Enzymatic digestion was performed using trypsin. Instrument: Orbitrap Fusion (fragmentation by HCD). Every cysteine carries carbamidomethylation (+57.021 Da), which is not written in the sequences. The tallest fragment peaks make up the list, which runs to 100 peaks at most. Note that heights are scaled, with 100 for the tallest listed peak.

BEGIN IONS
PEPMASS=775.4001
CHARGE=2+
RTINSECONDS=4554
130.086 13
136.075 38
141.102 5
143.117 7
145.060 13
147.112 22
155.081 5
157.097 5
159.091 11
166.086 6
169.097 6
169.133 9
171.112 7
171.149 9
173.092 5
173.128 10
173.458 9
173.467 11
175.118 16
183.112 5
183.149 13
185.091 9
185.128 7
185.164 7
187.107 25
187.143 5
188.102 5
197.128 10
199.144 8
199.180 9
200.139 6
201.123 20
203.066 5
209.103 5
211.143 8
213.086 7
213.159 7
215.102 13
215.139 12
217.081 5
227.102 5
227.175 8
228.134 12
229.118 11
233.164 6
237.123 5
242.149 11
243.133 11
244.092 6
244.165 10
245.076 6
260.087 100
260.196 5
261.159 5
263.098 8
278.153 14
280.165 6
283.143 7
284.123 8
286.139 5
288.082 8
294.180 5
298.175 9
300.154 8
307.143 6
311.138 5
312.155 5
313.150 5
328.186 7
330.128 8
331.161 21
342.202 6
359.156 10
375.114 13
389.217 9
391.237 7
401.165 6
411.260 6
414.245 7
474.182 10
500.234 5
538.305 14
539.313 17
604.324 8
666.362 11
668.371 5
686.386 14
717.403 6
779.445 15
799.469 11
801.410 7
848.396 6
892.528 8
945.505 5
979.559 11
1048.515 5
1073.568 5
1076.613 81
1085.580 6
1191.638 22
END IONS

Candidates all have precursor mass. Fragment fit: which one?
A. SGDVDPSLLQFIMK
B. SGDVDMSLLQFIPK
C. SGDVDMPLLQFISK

Choice A, SGDVDPSLLQFIMK. Compare the matched b and y ions: 14 for A, 8 for B and 7 for C.

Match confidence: 0.99
Labelled peaks: 147.112 = y1 | 278.153 = y2 | 391.237 = y3 | 538.305 = y4 | 666.362 = y5 | 779.445 = y6 | 892.528 = y7 | 979.559 = y8 | 1076.613 = y9 | 1191.638 = y10 | 145.060 = b2 | 260.087 = b3 | 359.156 = b4 | 474.182 = b5 | 130.086 = y1-NH3 | 331.161 = a4 | 280.165 = PSL-H2O internal | 298.175 = PSL internal | 312.155 = VDP internal | 330.128 = DVD internal | 389.217 = LQF internal | 411.260 = PSLL internal | 539.313 = PSLLQ internal | 686.386 = PSLLQF internal